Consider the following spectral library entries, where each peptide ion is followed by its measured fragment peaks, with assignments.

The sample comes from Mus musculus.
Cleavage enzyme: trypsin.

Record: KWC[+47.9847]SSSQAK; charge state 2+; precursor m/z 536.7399
101.072 | 7 "immonium Q"; 101.107 | 6 "a1"; 110.071 | 13; 129.102 | 100 "y1-H2O"; 130.086 | 17 "y1-NH3"; 136.075 | 5
147.113 | 30 "y1"; 151.086 | 4; 159.091 | 22 "immonium W"; 167.055 | 9; 167.079 | 4; 170.060 | 12
172.548 | 4; 175.119 | 9; 200.102 | 5 "int QA"; 218.150 | 36 "y2"; 225.096 | 7; 240.133 | 7
270.158 | 10; 287.135 | 5 "int SQA"; 298.155 | 37 "b2-NH3"; 299.061 | 14; 315.181 | 56 "b2"; 329.181 | 15 "y3-NH3"
341.197 | 5; 346.208 | 13 "y3"; 358.223 | 28; 366.192 | 6; 384.203 | 6; 416.034 | 5
433.242 | 38 "y4"; 453.225 | 5; 466.173 | 10 "b3"; 471.235 | 21; 486.746 | 15; 520.273 | 70 "y5"
553.208 | 8 "b4"; 589.302 | 6; 607.304 | 76 "y6"; 641.285 | 6; 658.315 | 13; 676.328 | 9
736.391 | 4; 758.294 | 13 "y7"; 844.384 | 7
Match confidence: high

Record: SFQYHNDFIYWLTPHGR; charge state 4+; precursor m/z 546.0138
101.071 | 3 "immonium Q"; 103.054 | 3; 110.071 | 5 "immonium H"; 112.087 | 1 "immonium R-NH3"; 120.081 | 100 "immonium F"; 129.102 | 3
130.065 | 3; 131.118 | 1; 132.081 | 2; 133.043 | 2; 136.076 | 19 "immonium Y"; 144.080 | 2
147.114 | 2; 159.078 | 2; 159.092 | 21 "immonium W"; 162.091 | 3; 175.119 | 12 "y1"; 185.104 | 2 "y3++"
187.086 | 3; 191.081 | 4; 199.179 | 2; 207.113 | 27 "a2"; 232.140 | 2 "y2"; 233.165 | 5
233.629 | 5 "y4++"; 235.108 | 2 "b2"; 246.127 | 2; 249.160 | 2; 267.150 | 2; 271.179 | 2
272.176 | 2; 274.122 | 2; 288.203 | 4; 291.146 | 2; 301.128 | 2 "int YH"; 304.635 | 2
321.069 | 2; 322.155 | 4 "int YW-CO"; 350.148 | 3 "int YW"; 361.178 | 3; 369.197 | 2 "y3"; 419.204 | 4
425.220 | 3 "y7-NH3++"; 431.207 | 2; 433.735 | 1 "y7++"; 434.155 | 2; 448.233 | 8; 449.229 | 3 "y4-NH3"
450.240 | 1; 466.251 | 19 "y4"; 476.226 | 4; 502.243 | 1; 505.797 | 2; 506.214 | 2
515.329 | 1; 520.252 | 3; 523.271 | 3; 567.298 | 14 "y5"; 573.227 | 1; 575.292 | 4
577.276 | 4; 591.237 | 2; 593.299 | 3; 603.285 | 10; 608.263 | 41; 621.297 | 14
628.415 | 3; 641.233 | 3; 662.377 | 1 "y6-H2O"; 668.355 | 2; 680.383 | 15 "y6"; 688.380 | 3
721.349 | 25; 724.337 | 3; 736.293 | 3; 740.375 | 11; 750.361 | 2; 768.368 | 26
788.297 | 2; 801.454 | 2; 805.330 | 3; 835.355 | 3; 866.459 | 6 "y7"; 868.418 | 16
869.409 | 7; 887.440 | 7; 888.432 | 2; 892.356 | 3 "b7"; 893.347 | 1; 901.386 | 1
915.436 | 14; 918.405 | 2; 948.440 | 1; 1000.511 | 2; 1015.490 | 3; 1029.524 | 4 "y8"
1039.420 | 4 "b8"; 1081.458 | 2; 1082.478 | 2; 1152.510 | 2 "b9"
Match confidence: very high